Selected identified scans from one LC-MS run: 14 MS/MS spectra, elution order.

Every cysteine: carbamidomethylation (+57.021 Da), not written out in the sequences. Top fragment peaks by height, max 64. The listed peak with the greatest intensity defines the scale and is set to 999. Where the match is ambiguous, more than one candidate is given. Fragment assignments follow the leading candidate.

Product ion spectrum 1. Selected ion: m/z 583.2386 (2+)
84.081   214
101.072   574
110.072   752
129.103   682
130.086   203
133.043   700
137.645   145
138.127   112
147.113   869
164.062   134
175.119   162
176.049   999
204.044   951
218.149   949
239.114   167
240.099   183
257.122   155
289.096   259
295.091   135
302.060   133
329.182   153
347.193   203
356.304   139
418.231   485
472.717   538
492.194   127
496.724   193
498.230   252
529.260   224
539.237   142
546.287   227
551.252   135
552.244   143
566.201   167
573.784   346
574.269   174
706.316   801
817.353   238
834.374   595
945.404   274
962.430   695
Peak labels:
y1+ +K	147.113
y2+ +A	218.149
y3+ +E	347.193
y4+ +A	418.231
y5+ +Q	546.287
y6+ +C	706.316
y7+ +Q	834.374
y8+ +Q	962.430
b1+ +(carb)-C	204.044
y1-H2O+	129.103
y1-NH3+	130.086
y3-H2O+	329.182
y5-NH3+	529.260
y7-NH3+	817.353
y8-NH3+	945.404
y8-H2O++	472.717
a1+	176.049
QQ internal	257.122
QC internal	289.096
immonium K-NH3	84.081
immonium Q	101.072
immonium C(cam)	133.043
Proposed peptides:
1. (carb)-CQQCQAEAK (almost certain, 99%)

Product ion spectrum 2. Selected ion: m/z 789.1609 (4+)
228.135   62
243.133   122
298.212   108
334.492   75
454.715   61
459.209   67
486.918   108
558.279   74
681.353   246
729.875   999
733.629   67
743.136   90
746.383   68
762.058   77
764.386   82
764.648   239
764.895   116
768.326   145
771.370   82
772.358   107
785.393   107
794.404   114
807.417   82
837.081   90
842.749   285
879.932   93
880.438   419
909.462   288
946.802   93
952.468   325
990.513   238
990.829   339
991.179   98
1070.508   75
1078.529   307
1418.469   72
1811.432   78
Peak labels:
y12++	681.353
y13++ +P	729.875
y13+++	486.918
y16++ +GDQ	879.932
y20++	1078.529
y21+++ +K	762.058
y23+++ +NQ	842.749
y24+++ +L	880.438
y25+++ +S	909.462
y26+++ +E	952.468
b3+ +ALI	298.212
y14-NH3++	785.393
LN internal	228.135
IE internal	243.133
Proposed peptides:
1. ALIESLNQKPQTAGDQPPPTDTTHATHRK via the M+1 peak (highly likely, 90%)

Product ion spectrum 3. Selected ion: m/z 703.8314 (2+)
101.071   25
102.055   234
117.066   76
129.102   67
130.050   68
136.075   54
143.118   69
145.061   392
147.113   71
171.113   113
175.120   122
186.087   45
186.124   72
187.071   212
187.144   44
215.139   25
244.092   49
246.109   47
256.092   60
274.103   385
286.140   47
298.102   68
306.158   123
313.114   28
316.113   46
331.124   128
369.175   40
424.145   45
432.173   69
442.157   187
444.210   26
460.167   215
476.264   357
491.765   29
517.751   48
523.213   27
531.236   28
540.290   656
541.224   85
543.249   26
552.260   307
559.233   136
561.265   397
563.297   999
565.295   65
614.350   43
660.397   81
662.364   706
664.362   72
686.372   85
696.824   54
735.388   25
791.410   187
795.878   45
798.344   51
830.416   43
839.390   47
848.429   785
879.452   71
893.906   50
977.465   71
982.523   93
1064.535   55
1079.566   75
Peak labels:
y1+ +R	175.120
y2+ +M	306.158
y4+ +GL	476.264
y5+ +S	563.297
y6+ +V	662.364
y7+ +E	791.410
y8+ +G	848.429
y9+ +E	977.465
y10++ +G	517.751
y11++ +S	561.265
b1+ +(ac)-S	130.050
y8-H2O+	830.416
y11-H2O++	552.260
a1+	102.055
SG-CO internal	117.066
GL-CO internal	143.118
SG internal	145.061
GL internal	171.113
GE internal	187.071
GEG internal	244.092
SGE-H2O internal	256.092
SGE internal	274.103
GEV internal	286.140
EGE-H2O internal	298.102
EGE internal	316.113
SGEG internal	331.124
Proposed peptides:
1. (ac)-SRSGEGEVSGLMR (highly likely, 90%)

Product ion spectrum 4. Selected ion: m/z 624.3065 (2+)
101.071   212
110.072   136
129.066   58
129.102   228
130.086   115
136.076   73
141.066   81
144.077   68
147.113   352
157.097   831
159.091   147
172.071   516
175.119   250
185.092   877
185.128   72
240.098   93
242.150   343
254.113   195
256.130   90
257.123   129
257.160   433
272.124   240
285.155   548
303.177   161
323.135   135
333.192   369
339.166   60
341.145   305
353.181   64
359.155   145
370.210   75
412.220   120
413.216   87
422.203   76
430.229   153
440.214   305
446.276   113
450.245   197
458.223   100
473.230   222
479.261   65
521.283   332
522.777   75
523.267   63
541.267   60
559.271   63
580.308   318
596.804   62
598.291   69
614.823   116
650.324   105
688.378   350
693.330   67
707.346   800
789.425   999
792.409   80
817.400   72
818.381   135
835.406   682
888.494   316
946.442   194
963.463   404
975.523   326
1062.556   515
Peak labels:
y1+ +R	175.119
y2+ +Q	303.177
y3+ +F	450.245
y4+ +A	521.283
y5+ +E	650.324
y6+ +G	707.346
y7+ +Q	835.406
y8+ +Q	963.463
b2+ +(carb)-GA	172.071
b3+ +L	285.155
b4+ +Q	413.216
b5+ +Q	541.267
b6+ +G	598.291
y7-H2O+	817.400
y7-NH3+	818.381
y8-NH3+	946.442
y8-H2O++	473.230
b5-H2O+	523.267
a2+	144.077
a3+	257.160
LQQ internal	370.210
immonium Q	101.071
Proposed peptides:
1. (carb)-GALQQGEAFQR (highly likely, 90%)

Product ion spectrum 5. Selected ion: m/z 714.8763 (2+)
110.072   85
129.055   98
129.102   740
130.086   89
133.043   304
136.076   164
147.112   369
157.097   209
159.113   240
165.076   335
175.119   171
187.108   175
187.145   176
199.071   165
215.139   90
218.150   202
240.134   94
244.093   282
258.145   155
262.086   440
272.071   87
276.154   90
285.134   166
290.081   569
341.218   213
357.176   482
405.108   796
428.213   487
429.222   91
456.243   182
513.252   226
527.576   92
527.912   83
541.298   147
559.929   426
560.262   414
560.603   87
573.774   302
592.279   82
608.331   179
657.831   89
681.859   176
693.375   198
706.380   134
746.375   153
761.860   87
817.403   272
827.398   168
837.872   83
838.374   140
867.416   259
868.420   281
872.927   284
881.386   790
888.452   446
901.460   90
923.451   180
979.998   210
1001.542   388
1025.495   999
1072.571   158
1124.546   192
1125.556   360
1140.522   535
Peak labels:
y1+ +K	147.112
y2+ +E	276.154
y6+	746.375
y8+ +AA	888.452
y9+ +L	1001.542
y10+ +A	1072.571
b2+ +(carb)-AE	244.093
b3+ +L	357.176
b4+ +A	428.213
b5+ +L	541.298
y1-H2O+	129.102
y1-NH3+	130.086
y2-H2O+	258.145
Proposed peptides:
1. (carb)-AELALAAGRQEEK (almost certain, 99%)
Apparently also in the isolation window: CEDPTSYMEVAK, 2+, precursor 715.30. Ions: y2+ 218.150, b2+ 290.081, b3+ 405.108, y7+ 827.398, y9+ 1025.495, y10+ 1140.522

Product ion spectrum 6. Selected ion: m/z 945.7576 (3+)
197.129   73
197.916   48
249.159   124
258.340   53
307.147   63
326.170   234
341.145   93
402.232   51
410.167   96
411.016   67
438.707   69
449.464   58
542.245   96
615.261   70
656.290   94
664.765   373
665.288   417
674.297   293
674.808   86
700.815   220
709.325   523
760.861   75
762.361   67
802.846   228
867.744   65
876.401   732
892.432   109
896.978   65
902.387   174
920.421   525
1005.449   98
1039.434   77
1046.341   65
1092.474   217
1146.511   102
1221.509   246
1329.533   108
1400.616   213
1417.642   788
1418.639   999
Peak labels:
y2+ +CK	307.147
y7+	876.401
y7++	438.707
y8+ +E	1005.449
y9+ +S	1092.474
y10+ +E	1221.509
y12+ +PV	1417.642
y12++	709.325
b9+	762.361
b11+ +GT	920.421
b13+ +PE	1146.511
b15++ +NS	674.297
b16+ +A	1418.639
b15-H2O++	665.288
b16-H2O+	1400.616
b16-H2O++	700.815
a11+	892.432
PV internal	197.129
PVE internal	326.170
PEN internal	341.145
PVESE internal	542.245
Proposed peptides:
1. (pyro)-QAGSGVHAAGTPENSAPVESEPSQWACK (highly likely, 90%)

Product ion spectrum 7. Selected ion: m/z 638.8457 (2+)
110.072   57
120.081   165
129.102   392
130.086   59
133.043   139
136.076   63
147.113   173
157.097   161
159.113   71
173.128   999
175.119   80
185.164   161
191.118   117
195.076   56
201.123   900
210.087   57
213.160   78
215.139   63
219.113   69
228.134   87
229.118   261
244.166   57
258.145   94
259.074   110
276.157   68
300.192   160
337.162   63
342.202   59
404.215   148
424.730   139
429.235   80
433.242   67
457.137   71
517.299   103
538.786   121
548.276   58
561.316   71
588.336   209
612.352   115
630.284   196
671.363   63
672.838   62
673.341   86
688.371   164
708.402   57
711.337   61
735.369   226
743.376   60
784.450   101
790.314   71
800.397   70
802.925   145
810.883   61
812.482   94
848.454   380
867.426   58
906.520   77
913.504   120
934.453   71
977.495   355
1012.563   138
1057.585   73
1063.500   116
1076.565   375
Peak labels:
y1+ +K	147.113
y2+ +E	276.157
y3+ +Q	404.215
y4+ +I	517.299
y5+ +A	588.336
y6+ +M(ox)	735.369
y7+ +L	848.454
y7++	424.730
y8+ +E	977.495
y9+ +V	1076.565
y9++	538.786
b2+ +SI	201.123
b3+ +V	300.192
b4+ +E	429.235
y1-H2O+	129.102
y1-NH3+	130.086
y2-H2O+	258.145
y8-CH4SO+	913.504
y9-CH4SO+	1012.563
a2+	173.128
IV-CO internal	185.164
IV internal	213.160
VE internal	229.118
IVE internal	342.202
Proposed peptides:
1. SIVELM(ox)AIQEK (almost certain, 99%)

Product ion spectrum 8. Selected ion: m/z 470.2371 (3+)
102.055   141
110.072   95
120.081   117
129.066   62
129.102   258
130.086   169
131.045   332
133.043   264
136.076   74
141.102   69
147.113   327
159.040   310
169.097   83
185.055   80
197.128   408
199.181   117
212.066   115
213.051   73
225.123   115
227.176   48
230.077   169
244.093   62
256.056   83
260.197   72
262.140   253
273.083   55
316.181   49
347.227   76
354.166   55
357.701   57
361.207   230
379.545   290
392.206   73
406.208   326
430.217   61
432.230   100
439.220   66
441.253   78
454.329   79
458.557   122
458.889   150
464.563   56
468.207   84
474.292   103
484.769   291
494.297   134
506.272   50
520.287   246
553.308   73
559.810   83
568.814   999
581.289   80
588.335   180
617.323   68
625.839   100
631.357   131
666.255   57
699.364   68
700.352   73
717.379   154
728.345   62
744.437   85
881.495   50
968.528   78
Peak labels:
y1+ +K	147.113
y2+ +I	260.197
y3+ +S	347.227
y4+ +F	494.297
y5+ +H	631.357
y5++	316.181
y6+ +L	744.437
y7+ +H	881.495
y7++	441.253
y8+ +S	968.528
y8++	484.769
y9++ +A	520.287
y10++ +P	568.814
y10+++	379.545
y11++ +N	625.839
b1+ +(carb)-D	159.040
b2+ +N	273.083
y1-H2O+	129.102
y1-NH3+	130.086
y10-H2O++	559.810
y11-NH3++	617.323
b2-NH3+	256.056
a1+	131.045
parent-NH3+++	464.563
PA-CO internal	141.102
PA internal	169.097
PASHL internal	506.272
immonium H	110.072
immonium F	120.081
Proposed peptides:
1. (carb)-DNPASHLHFSIK (almost certain, 99%)

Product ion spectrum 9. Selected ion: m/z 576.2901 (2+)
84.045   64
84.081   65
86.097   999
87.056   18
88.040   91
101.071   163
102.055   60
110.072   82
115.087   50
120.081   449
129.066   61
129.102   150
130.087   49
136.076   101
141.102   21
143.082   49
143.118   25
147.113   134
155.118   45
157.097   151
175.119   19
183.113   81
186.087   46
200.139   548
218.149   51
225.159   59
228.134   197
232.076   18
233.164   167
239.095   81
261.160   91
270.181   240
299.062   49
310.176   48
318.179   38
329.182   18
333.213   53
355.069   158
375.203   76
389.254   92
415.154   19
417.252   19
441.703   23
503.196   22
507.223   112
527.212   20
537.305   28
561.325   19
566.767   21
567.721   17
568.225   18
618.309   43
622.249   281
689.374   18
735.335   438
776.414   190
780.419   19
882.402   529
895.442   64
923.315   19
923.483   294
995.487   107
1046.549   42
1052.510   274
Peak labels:
y1+ +K	147.113
y2+ +A	218.149
y4+ +CE	507.223
y5+ +D	622.249
y6+ +L	735.335
y7+ +F	882.402
y7++	441.703
y8+ +L	995.487
y9+ +G	1052.510
b2+ +VG	157.097
b3+ +L	270.181
b4+ +F	417.252
y1-NH3+	130.087
y2-H2O+	200.139
y3-H2O+	329.182
a2+	129.102
a4+	389.254
LF-CO internal	233.164
LF internal	261.160
GLF internal	318.179
immonium E-H2O	84.045
immonium K-NH3	84.081
immonium L/I	86.097
immonium D	88.040
immonium E	102.055
immonium F	120.081
Proposed peptides:
1. VGLFLDCEAK (almost certain, 99%)
Apparently also in the isolation window: NLFSQDISVK, 2+, precursor 575.81. Ions: b2+ 228.134, y3+ 333.213, b3+ 375.203, y5+ 561.325, y7+ 776.414, y8+ 923.483

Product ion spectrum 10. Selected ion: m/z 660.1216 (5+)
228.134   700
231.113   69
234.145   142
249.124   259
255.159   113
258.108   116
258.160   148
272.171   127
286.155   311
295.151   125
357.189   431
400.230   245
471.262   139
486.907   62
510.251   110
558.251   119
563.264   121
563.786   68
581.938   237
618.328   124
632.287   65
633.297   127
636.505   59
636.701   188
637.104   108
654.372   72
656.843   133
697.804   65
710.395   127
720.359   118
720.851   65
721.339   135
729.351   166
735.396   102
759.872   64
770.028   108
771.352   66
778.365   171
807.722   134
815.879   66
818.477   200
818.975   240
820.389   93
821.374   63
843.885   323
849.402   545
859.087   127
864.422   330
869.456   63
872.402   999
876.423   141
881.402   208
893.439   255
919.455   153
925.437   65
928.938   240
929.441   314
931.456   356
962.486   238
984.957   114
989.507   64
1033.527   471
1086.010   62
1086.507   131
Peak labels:
y2+ +SK	234.145
y4+ +FE	510.251
y7+ +QTH	876.423
y8+ +I	989.507
y9++ +H	563.786
y12++ +TTE	729.351
y15++ +GGD	843.885
y16++ +G	872.402
y16+++	581.938
y17++ +L	928.938
y19++ +WQ	1086.010
y20+++ +H	770.028
y21+++ +L	807.722
y23+++ +GL	864.422
y24+++ +S	893.439
y25+++ +N	931.456
b2+ +VQ	228.134
b12++	720.359
b25+++	929.441
y12-NH3++	720.851
y13-NH3++	778.365
QE internal	258.108
y19++ iso1	1086.507
Proposed peptides:
1. VQEFNSGLLHWQLGGGDTTEHIQTHFESK via the M+1 peak (highly likely, 90%)

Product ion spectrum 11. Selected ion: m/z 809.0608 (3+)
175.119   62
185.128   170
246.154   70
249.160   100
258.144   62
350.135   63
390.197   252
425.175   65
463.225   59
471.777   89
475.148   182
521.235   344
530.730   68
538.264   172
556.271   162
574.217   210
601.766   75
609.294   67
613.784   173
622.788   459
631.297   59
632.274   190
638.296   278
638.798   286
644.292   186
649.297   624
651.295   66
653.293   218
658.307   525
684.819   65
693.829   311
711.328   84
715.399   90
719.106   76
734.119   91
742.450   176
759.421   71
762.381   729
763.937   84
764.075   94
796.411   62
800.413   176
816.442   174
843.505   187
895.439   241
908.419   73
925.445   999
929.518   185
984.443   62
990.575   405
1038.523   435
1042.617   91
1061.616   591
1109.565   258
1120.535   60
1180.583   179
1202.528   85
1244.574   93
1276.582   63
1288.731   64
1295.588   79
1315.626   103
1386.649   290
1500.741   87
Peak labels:
y3+ +NEK	390.197
y4+ +M	521.235
y5+ +Q	649.297
y6+ +L	762.381
y7+ +Y	925.445
y7++	463.225
y8+ +L	1038.523
y9+ +A	1109.565
y19++	1120.535
b2+ +AL	185.128
b8+	895.439
b11+ +SFD	1244.574
b11++	622.788
b12+ +A	1315.626
b12++	658.307
b13+ +A	1386.649
b13++	693.829
y2-H2O+	258.144
y5-NH3+	632.274
y7-NH3+	908.419
b10-H2O++	556.271
b11-H2O++	613.784
b13-H2O++	684.819
SFD internal	350.135
Proposed peptides:
1. ALTCAHLQSFDAALYLQMNEK via the M+1 peak (highly likely, 90%)

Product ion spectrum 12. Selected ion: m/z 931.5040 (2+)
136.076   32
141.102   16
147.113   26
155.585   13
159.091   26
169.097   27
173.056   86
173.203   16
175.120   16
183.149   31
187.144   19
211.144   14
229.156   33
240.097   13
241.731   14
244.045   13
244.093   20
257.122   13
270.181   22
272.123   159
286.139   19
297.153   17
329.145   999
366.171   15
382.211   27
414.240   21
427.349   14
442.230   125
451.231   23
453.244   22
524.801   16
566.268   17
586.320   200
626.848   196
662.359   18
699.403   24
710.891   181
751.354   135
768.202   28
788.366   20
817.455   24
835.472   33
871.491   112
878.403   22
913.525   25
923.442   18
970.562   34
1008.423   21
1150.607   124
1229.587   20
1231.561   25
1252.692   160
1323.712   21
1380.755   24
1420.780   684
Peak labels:
y1+ +K	147.113
y5+	586.320
y6+ +L	699.403
y8+ +AT	871.491
y9+ +V	970.562
y12+ +PNA	1252.692
y12++	626.848
y13+ +A	1323.712
y13++	662.359
y14+ +P	1420.780
y14++	710.891
b1+ +(carb)-E	173.056
b2+ +V	272.123
b3+ +G	329.145
b4+ +I	442.230
PA-CO internal	141.102
PA internal	169.097
IP-CO internal	183.149
IP internal	211.144
VGI internal	270.181
PNAV internal	382.211
PAPNA internal	451.231
PNAVA internal	453.244
Proposed peptides:
1. (carb)-EVGIPAPNAVATLPDNIK (almost certain, 99%)

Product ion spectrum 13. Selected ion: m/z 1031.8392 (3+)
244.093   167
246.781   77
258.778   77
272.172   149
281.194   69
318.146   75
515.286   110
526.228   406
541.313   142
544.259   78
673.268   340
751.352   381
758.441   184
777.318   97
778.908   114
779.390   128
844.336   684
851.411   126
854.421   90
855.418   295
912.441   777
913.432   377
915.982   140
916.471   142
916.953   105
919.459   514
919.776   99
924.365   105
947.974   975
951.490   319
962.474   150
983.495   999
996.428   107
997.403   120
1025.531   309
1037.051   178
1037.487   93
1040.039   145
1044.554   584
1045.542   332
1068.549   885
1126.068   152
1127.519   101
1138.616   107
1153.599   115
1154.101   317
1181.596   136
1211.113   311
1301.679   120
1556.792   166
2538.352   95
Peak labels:
y2+ +PR	272.172
y5+ +PAT	541.313
y10+	1044.554
y11+ +H	1181.596
y17++	919.459
y18++ +G	947.974
y19++ +A	983.495
y20++ +L	1040.039
y21++ +G	1068.549
y23++ +GL	1153.599
y18-CH4SO++	915.982
b5-NH3+	526.228
PYG internal	318.146
Proposed peptides:
1. QPPYGMNGLGLAGPAM(ox)DLLHPSVGYPATPR (highly likely, 90%)

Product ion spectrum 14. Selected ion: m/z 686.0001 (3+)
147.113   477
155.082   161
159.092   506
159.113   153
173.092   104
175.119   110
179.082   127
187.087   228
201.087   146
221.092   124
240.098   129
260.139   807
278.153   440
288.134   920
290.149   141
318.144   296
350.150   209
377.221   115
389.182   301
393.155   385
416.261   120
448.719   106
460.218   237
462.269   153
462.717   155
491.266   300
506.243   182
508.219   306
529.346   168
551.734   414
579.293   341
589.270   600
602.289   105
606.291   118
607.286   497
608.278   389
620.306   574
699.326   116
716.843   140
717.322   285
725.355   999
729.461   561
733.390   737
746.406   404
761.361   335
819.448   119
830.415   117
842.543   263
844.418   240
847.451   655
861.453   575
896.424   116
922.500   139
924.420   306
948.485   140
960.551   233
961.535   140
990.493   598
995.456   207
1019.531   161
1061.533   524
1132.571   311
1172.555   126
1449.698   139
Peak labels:
y1+ +K	147.113
y2+ +M	278.153
y3+ +V	377.221
y4+ +N	491.266
y5+ +E	620.306
y6+ +L	733.390
y7+ +Q	861.453
y8+ +E	990.493
y9+ +A	1061.533
y10+ +A	1132.571
y13+ +PGY	1449.698
y13++	725.355
b2+ +TW	288.134
b4+ +YG	508.219
b5+ +V	607.286
b7+ +PG	761.361
b8+ +Y	924.420
b9+ +A	995.456
y7-NH3+	844.418
y13-NH3++	716.843
a2+	260.139
a5+	579.293
a8+	896.424
PG internal	155.082
AE-CO internal	173.092
AE internal	201.087
YG internal	221.092
PGY internal	318.144
WY internal	350.150
PGYA internal	389.182
PGYAA internal	460.218
immonium W	159.092
Proposed peptides:
1. TWYGVPGYAAEQLENVMK (almost certain, 99%)

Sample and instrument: The biological material was derived from Homo sapiens. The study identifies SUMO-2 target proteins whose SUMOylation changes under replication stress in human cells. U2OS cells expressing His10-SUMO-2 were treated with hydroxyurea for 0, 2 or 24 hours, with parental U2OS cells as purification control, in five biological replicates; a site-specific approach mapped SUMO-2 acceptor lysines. Peptides were generated by digestion with trypsin. Fragmentation was done with HCD.